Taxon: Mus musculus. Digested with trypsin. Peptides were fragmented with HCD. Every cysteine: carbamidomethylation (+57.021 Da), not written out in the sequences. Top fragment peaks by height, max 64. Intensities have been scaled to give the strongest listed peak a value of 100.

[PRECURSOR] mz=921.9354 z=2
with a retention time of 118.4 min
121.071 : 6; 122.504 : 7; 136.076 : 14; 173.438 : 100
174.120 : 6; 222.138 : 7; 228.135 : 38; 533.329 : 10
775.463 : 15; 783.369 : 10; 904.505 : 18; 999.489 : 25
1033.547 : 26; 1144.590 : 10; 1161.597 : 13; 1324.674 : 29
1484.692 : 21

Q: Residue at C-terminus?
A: K = lysine.

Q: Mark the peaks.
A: {"533.329": "y5", "775.463": "y7", "904.505": "y8", "1033.547": "y9", "1161.597": "y10", "1324.674": "y11", "1484.692": "y12", "228.135": "b2", "1144.590": "y10-17", "136.076": "imm Y"}

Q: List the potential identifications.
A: INMCYQEELEATLTK
Reliability: confident, 99%
Lower-ranked matches: none close